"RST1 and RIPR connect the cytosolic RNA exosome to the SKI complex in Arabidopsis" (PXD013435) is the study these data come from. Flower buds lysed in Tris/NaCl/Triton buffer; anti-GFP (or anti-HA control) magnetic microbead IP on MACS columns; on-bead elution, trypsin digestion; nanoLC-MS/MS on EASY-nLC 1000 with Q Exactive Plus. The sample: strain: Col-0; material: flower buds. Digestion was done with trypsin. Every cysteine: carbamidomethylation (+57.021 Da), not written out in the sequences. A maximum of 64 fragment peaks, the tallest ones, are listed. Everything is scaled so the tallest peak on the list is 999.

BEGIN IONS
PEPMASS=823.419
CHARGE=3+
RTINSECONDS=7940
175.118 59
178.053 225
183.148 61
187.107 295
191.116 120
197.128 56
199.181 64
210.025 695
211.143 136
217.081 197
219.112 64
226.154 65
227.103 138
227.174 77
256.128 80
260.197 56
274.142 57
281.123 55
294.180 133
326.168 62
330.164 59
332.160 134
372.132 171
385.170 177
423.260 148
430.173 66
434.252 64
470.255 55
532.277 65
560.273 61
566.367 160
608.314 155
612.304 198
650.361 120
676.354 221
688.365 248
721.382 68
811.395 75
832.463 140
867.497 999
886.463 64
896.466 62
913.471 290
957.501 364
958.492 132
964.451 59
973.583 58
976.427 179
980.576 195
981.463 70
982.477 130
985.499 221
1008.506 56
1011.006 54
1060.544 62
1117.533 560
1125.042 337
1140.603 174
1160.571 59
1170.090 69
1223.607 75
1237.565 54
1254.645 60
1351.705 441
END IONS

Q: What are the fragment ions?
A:
y2	260.197
y3	423.260
y7	867.497
y7²⁺	434.252
y8	980.576
y9	1140.603
y10	1254.645
y11	1351.705
y11²⁺	676.354
b2	226.154
b6	688.365
b8	886.463
b9	957.501
b10	1117.533
b9-H2O²⁺	470.255
DLP internal	326.168
PSF internal	332.160
CPN internal	372.132
PTAC internal	430.173
PSFDL internal	560.273

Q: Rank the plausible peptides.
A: KPSFDLPTACPNCLPAYIYLK
Conf.: near certain

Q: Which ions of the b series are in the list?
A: b2, b6, b8, b9 and b10.

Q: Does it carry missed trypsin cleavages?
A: No.

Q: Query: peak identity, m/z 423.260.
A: m/z 423.260: y3, the last 3 residues (YLK), charge 1+.